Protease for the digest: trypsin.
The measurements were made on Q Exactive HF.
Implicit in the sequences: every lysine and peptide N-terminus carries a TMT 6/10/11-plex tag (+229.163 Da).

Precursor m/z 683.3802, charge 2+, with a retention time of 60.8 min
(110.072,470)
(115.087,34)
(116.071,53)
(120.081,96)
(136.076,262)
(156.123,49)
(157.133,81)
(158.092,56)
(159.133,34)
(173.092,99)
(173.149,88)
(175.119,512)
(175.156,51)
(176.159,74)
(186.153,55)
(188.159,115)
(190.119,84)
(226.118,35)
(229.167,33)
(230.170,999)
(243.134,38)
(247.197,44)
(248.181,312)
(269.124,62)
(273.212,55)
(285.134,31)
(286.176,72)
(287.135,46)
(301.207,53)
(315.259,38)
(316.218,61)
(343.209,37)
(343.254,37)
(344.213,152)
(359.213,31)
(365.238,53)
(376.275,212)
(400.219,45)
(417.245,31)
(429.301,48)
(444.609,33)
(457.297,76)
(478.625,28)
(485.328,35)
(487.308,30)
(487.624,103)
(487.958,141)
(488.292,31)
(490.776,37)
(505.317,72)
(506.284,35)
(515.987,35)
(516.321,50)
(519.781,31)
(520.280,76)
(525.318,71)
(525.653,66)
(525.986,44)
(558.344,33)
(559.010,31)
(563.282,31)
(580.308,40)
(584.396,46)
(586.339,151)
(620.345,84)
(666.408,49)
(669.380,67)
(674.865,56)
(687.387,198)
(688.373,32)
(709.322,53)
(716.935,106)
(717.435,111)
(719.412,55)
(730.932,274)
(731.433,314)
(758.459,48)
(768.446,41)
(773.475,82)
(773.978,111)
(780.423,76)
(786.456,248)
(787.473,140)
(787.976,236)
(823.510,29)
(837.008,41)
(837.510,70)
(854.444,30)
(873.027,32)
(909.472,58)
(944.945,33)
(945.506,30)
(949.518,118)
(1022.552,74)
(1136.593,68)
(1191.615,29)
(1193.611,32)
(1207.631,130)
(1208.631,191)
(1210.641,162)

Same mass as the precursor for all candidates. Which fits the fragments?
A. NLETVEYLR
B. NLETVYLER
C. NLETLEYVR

Selected: B, NLETVYLER. Compare the matched b and y ions: 10 for A, 12 for B and 8 for C.

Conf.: 99%
Fragment ions: 175.119 is y(1) | 417.245 is y(3) | 580.308 is y(4) | 780.423 is y(6) | 909.472 is y(7) | 1022.552 is y(8) | 344.213 is b(1) | 457.297 is b(2) | 586.339 is b(3) | 687.387 is b(4) | 786.456 is b(5) | 949.518 is b(6) | 158.092 is y(1)-NH3 | 287.135 is y(2)-NH3 | 400.219 is y(3)-NH3 | 563.282 is y(4)-NH3 | 669.380 is b(4)-H2O | 768.446 is b(5)-H2O | 316.218 is a(1) | 429.301 is a(2) | 558.344 is a(3) | 758.459 is a(5) | 674.865 is precursor-NH3²⁺ | 136.076 is imm. Y | 230.170 is tag ion